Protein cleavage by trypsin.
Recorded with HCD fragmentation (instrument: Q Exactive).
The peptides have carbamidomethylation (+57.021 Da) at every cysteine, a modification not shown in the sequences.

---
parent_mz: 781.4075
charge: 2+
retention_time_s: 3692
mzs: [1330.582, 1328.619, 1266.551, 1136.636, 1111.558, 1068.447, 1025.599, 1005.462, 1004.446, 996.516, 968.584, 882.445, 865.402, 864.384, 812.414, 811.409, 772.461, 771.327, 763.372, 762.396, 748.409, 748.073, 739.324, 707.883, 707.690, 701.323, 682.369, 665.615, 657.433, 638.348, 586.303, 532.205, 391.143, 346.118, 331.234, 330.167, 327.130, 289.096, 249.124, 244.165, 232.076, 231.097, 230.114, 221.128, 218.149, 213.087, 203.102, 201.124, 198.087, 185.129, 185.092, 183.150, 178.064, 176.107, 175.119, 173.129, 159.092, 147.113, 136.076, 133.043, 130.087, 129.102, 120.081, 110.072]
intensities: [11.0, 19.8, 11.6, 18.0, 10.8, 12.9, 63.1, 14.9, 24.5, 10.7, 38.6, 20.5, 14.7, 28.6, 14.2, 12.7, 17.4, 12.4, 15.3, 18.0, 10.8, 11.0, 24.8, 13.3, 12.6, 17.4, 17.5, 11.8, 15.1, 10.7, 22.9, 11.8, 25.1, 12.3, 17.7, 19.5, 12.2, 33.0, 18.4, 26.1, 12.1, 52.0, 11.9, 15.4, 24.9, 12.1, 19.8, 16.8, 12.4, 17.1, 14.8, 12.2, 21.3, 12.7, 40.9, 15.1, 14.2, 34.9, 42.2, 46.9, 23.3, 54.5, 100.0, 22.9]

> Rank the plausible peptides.
FTCQGPVDVNILAK (0.99)

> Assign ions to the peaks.
147.113 [y1], 218.149 [y2], 331.234 [y3], 657.433 [y6], 772.461 [y7], 968.584 [y9], 1025.599 [y10], 707.883 [y13^2+], 249.124 [b2], 1004.446 [b9], 129.102 [y1-H2O], 130.087 [y1-NH3], 201.124 [y2-NH3], 1136.636 [y11-NH3], 391.143 [b3-H2O], 221.128 [a2], 346.118 [internal CQG], 638.348 [internal PVDVNI], 120.081 [imm. F], 133.043 [imm. C(cam)]
Probably co-isolated: ACGCDLAEGGFFVR/2 at m/z 779.84, with 175.119 [y1], 232.076 [b2], 289.096 [b3], 682.369 [y6], 811.409 [y7], 882.445 [y8]